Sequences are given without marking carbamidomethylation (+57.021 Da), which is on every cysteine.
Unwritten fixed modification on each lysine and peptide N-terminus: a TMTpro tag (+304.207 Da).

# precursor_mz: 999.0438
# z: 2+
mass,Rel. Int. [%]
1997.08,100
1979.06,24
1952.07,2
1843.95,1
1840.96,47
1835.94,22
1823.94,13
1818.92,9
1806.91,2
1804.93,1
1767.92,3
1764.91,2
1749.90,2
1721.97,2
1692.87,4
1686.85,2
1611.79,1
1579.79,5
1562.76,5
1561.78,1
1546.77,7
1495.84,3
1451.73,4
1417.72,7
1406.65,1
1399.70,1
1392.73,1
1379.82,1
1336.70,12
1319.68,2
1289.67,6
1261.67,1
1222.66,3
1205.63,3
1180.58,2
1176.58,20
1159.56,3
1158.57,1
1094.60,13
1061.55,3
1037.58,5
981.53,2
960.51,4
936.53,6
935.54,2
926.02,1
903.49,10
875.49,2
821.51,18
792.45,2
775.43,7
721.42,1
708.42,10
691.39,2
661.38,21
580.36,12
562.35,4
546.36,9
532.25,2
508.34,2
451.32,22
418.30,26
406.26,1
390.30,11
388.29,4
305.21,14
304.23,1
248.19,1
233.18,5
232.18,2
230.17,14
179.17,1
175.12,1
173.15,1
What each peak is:
305.21 → cleaved tag
390.30 → a1
418.30 → b1
451.32 → y1
546.36 → b2
562.35 → y2-H2O
580.36 → y2
661.38 → b3
691.39 → y3-NH3
708.42 → y3
775.43 → b4
821.51 → y4
875.49 → a5
903.49 → b5
936.53 → y5
960.51 → b6
1037.58 → y6
1061.55 → b7
1094.60 → y7
1158.57 → b8-H2O
1159.56 → b8-NH3
1176.58 → b8
1205.63 → y8-NH3
1222.66 → y8
1261.67 → a9
1289.67 → b9
1319.68 → y9-NH3
1336.70 → y9
1399.70 → b10-H2O
1417.72 → b10
1451.73 → y10
1546.77 → b11
1561.78 → y11-H2O
1562.76 → y11-NH3
1579.79 → y11
1997.08 → p
Peptide call: IQDNQGTDLQEK (very high, 99%)
Modified residues: only the fixed ones; Monoisotopic mass: 1996.0722 Da; Matched intensity: 67%; Bonds covered: 11 of 11; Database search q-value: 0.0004; Protein match: Fibroleukin (FGL2, A0A9F2R5S8); Location: 127-138; Precursor neutral mass: 1996.073 Da; Order not fixed by the main ion series: none

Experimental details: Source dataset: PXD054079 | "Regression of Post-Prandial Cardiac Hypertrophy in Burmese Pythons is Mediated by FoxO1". Species: Python bivittatus. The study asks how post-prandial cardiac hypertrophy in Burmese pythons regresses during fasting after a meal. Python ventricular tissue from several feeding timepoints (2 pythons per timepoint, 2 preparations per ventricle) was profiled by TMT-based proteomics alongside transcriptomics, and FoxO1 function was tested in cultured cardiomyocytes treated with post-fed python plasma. Conditions of this sample: material: heart ventricle tissue; mixed: pooled feeding timepoints (TMT multiplex). The peptides result from digestion with trypsin. Instrument for these spectra: Q Exactive HF-X. Fragment peaks have been charge-reduced to 1+ wherever their charge could be determined.